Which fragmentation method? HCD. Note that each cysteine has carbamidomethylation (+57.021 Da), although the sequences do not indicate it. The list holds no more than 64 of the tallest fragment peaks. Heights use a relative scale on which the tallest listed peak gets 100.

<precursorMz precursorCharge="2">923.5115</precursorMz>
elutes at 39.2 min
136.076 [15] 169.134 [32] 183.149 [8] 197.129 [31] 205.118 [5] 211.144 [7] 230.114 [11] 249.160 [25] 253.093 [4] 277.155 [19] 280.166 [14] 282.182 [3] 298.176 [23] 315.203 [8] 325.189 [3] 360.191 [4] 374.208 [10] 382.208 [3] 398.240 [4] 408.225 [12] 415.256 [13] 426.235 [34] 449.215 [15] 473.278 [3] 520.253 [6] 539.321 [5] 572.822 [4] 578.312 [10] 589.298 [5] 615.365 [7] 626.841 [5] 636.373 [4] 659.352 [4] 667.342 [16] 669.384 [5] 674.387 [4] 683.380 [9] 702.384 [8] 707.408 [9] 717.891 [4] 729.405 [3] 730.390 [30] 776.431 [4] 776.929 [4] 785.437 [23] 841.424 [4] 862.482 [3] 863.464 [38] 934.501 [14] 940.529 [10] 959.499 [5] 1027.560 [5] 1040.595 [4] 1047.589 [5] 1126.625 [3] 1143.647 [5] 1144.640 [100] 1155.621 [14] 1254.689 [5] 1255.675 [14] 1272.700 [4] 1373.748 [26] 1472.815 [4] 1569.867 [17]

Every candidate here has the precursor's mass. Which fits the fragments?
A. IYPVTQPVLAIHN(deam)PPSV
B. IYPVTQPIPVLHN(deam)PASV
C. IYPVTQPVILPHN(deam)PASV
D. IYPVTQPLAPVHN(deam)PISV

(D)
For the b and y ions, the match counts are 13 for A, 14 for B, 13 for C and 17 for D.

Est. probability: 0.99
Peak annotations: 136.076 = imm(Y), 169.134 = internal-PV-CO, 183.149 = internal-PL-CO, 197.129 = internal-PV, 205.118 = y2, 211.144 = internal-PL, 230.114 = internal-TQ, 249.160 = a2, 253.093 = internal-HN(deam), 277.155 = b2, 280.166 = internal-PVT-H2O, 282.182 = internal-PLA, 298.176 = internal-PVT, 360.191 = internal-YPV, 374.208 = b3, 415.256 = y4, 426.235 = internal-PVTQ, 449.215 = internal-PVHN(deam), 473.278 = b4, 572.822 = y11 2+, 615.365 = internal-PLAPVH, 636.373 = internal-PVTQPL, 659.352 = internal-PVHN(deam)PI, 667.342 = y6, 674.387 = a6, 702.384 = b6, 776.431 = y15-H2O 2+, 776.929 = y15-NH3 2+, 785.437 = y15 2+, 863.464 = y8, 934.501 = y9, 1047.589 = y10, 1126.625 = y11-H2O, 1144.640 = y11, 1254.689 = y12-H2O, 1255.675 = y12-NH3, 1272.700 = y12, 1373.748 = y13, 1472.815 = y14, 1569.867 = y15